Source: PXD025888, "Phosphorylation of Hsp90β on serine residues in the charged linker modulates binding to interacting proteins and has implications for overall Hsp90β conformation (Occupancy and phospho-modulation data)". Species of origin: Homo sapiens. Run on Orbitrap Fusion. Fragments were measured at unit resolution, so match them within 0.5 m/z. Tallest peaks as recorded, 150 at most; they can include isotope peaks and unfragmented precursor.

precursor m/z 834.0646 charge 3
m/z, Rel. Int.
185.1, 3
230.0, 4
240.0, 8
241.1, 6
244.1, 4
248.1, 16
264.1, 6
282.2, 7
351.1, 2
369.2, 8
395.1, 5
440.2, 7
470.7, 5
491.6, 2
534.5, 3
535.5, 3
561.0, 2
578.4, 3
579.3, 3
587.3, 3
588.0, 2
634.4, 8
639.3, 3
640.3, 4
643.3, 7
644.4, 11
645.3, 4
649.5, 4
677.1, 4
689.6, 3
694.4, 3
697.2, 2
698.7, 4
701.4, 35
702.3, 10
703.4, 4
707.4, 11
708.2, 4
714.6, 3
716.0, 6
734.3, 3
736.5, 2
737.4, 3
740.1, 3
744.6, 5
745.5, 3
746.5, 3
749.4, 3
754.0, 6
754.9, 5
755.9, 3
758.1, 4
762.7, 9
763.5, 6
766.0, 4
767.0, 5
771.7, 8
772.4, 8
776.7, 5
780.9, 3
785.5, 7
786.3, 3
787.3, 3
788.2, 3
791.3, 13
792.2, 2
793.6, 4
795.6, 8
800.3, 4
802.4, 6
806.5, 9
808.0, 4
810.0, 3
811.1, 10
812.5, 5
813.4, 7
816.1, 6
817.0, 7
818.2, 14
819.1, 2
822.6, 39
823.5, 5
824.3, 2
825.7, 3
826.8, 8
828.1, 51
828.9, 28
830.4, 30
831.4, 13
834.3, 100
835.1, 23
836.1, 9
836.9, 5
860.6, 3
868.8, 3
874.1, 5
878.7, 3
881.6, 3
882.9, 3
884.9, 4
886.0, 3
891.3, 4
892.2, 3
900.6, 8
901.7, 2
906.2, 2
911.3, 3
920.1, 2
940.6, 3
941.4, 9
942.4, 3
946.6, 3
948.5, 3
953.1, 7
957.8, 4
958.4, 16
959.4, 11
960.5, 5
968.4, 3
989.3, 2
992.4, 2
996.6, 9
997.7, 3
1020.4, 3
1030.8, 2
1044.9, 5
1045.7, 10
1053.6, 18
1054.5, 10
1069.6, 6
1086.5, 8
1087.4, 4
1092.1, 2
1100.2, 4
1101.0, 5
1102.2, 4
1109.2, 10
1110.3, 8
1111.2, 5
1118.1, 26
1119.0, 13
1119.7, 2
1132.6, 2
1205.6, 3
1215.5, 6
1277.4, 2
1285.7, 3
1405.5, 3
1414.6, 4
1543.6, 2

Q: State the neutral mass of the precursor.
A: 2499.172 Da; that is (m/z − 1.00728) times 3.

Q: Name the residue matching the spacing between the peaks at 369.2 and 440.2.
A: The spacing of 71.0 matches alanine (A), whose residue mass is 71.0.

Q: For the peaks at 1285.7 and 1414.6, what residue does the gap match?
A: The match is glutamate (E): gap 128.9, residue mass 129.0.

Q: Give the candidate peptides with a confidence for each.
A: EK[Label:13C(6)15N(2)]ENSK[Label:13C(6)15N(2)]R[Label:13C(6)15N(4)]EEEEQQEGGFASPR[Label:13C(6)15N(4)] 99%

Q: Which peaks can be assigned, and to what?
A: 248.1 b2-H2O, 264.1 y2-H2O, 282.2 y2, 369.2 y3, 395.1 b3, 440.2 y4, 587.3 y5, 634.4 b10-H2O 2+, 643.3 b10 2+, 644.4 y6, 645.3 y6 isotope, 701.4 y7, 702.3 y7 isotope, 737.4 y13 2+, 791.3 y20 3+, 813.4 y8-NH3, 828.1 parent-H2O 3+, 830.4 y8, 831.4 y8 isotope, 884.9 y15 2+, 900.6 b14 2+, 941.4 y9-NH3, 942.4 y9-NH3 isotope, 953.1 y16 2+, 958.4 y9, 959.4 y9 isotope, 996.6 y17 2+, 1053.6 y18 2+, 1086.5 y10, 1087.4 y10 isotope, 1101.0 b19-H2O 2+, 1118.1 y19 2+, 1215.5 y11, 1285.7 b10, 1414.6 b11

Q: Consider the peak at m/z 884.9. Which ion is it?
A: The peak at m/z 884.9 comes from y15 2+, that is, the last 15 residues (REEEEQQEGGFASPR), charge 2+.

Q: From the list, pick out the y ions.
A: y2, y3, y4, y5, y6, y7, y8, y9, y10, y11, y13, y15, y16, y17, y18, y19 and y20.